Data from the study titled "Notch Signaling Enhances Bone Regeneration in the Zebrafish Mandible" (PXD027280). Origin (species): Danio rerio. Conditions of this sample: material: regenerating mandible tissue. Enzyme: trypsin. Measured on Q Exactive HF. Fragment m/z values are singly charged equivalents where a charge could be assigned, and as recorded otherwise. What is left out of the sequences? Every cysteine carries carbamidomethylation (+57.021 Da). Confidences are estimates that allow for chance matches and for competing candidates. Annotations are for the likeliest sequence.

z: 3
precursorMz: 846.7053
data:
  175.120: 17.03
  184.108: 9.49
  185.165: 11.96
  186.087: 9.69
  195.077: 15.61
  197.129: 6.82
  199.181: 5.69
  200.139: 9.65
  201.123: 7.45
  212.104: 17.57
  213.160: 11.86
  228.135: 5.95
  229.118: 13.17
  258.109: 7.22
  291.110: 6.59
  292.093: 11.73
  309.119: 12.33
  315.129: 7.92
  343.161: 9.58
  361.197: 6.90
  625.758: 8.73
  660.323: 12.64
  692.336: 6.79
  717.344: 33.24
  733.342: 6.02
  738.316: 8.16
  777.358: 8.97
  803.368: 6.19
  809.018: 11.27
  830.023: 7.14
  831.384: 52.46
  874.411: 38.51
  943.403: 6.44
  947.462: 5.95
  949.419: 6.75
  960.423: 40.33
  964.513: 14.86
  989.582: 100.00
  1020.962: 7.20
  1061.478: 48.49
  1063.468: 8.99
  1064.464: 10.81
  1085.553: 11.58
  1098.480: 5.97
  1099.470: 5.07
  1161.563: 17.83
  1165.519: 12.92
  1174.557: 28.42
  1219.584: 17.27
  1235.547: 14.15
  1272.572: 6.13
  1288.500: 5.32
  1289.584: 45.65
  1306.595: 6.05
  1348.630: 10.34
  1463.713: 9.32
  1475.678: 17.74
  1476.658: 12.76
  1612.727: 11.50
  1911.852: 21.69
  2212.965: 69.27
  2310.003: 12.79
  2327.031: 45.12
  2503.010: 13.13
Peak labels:
m/z 175.120: y1
m/z 184.108: a2
m/z 195.077: b2-NH3
m/z 201.123: internal-DL-CO
m/z 212.104: b2
m/z 229.118: internal-DL
m/z 309.119: b3-NH3
m/z 361.197: y2
m/z 660.323: y5
m/z 717.344: y6
m/z 831.384: y7
m/z 943.403: y8-NH3
m/z 960.423: y8
m/z 1020.962: y17^2
m/z 1061.478: y9
m/z 1098.480: y19-NH3^2
m/z 1174.557: y10
m/z 1272.572: y11-NH3
m/z 1289.584: y11
m/z 1475.678: y12
m/z 1612.727: y13
m/z 1911.852: y16
m/z 2212.965: y19
m/z 2310.003: y20-NH3
m/z 2327.031: y20
Proposed peptide: NPNGDEGLEHWDLTENGGNQWR [high, 99%]
Modifications: none
Mass error: -0.6 ppm
Matched intensity: 54%
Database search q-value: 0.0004
From protein: F-box only protein 2 (fbxo2, B0BLX4)
Protein's organism: Danio rerio
Measured neutral mass: 2537.094 Da
Stretches of unproven order: N1-P2, G4-D5, G7-E9, G18-Q20